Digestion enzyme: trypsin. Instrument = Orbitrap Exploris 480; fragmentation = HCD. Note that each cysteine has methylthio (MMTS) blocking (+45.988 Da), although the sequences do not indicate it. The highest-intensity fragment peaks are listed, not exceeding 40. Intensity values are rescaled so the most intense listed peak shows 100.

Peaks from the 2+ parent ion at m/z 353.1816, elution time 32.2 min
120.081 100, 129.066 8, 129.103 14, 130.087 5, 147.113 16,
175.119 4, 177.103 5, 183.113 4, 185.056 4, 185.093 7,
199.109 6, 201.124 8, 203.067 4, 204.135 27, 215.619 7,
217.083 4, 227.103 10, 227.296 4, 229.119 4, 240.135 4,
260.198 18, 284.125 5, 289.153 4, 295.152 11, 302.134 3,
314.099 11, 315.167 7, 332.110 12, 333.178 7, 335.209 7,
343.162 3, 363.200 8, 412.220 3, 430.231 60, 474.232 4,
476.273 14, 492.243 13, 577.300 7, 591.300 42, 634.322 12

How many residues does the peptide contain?
The peptide has 7 residues.

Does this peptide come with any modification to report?
The answer is no.

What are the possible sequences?
AGFPEGK (0.99)

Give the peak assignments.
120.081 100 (Imm-F), 129.066 8 (b2), 129.103 14 (y1-H2O), 130.087 5 (y1-NH3), 147.113 16 (y1),
175.119 4 (unknown), 177.103 5 (unknown), 183.113 4 (unknown), 185.056 4 (unknown), 185.093 7 (unknown),
199.109 6 (int. PE-CO), 201.124 8 (unknown), 203.067 4 (unknown), 204.135 27 (y2), 215.619 7 (y4++),
217.083 4 (unknown), 227.103 10 (int. PE), 227.296 4 (unknown), 229.119 4 (unknown), 240.135 4 (unknown),
260.198 18 (unknown), 284.125 5 (int. PEG), 289.153 4 (y5++), 295.152 11 (unknown), 302.134 3 (unknown),
314.099 11 (unknown), 315.167 7 (y3-H2O), 332.110 12 (unknown), 333.178 7 (y3), 335.209 7 (unknown),
343.162 3 (unknown), 363.200 8 (unknown), 412.220 3 (y4-H2O), 430.231 60 (y4), 474.232 4 (unknown),
476.273 14 (unknown), 492.243 13 (unknown), 577.300 7 (y5), 591.300 42 (unknown), 634.322 12 (y6)